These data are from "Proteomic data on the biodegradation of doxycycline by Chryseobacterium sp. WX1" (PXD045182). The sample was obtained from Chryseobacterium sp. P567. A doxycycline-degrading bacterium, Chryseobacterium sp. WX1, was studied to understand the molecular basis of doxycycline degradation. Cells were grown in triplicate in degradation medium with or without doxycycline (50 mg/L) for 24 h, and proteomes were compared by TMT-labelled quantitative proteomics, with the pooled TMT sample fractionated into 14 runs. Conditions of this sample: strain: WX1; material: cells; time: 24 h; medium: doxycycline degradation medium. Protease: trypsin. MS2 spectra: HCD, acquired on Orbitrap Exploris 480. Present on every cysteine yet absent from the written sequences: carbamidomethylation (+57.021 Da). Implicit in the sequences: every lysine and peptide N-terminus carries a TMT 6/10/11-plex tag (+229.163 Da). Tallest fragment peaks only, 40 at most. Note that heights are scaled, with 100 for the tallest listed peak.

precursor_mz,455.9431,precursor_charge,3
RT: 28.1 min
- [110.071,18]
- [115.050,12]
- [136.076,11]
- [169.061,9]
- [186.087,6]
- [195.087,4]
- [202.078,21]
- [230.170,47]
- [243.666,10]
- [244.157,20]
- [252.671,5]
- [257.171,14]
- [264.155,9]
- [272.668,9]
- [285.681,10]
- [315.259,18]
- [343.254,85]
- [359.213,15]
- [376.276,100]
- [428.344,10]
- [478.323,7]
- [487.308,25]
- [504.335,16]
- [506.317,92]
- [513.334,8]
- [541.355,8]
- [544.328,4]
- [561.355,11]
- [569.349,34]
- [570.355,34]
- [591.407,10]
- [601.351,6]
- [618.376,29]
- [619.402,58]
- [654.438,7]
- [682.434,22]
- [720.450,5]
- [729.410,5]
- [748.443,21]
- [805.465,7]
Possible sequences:
1. IYLEGGQK (prob. 99%)
Chemical formula: C57[13C]8H106N12[15N]2O17
Monoisotopic mass: 1364.8069 Da
Error: +0.4 ppm
Matched intensity: 73%
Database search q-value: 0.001
Assigned peaks: 115.050 (GG internal); 136.076 (immonium Y); 186.087 (GQ internal); 230.170 (cleaved tag); 244.157 (y2-NH3++); 252.671 (y2++); 272.668 (y3-NH3++); 315.259 (a1); 343.254 (b1); 376.276 (y1); 478.323 (a2); 487.308 (y2-NH3); 504.335 (y2); 506.317 (b2); 544.328 (y3-NH3); 561.355 (y3); 591.407 (a3); 601.351 (y4-NH3); 618.376 (y4); 619.402 (b3); 720.450 (a4); 729.410 (y5-H2O); 748.443 (b4); 805.465 (b5)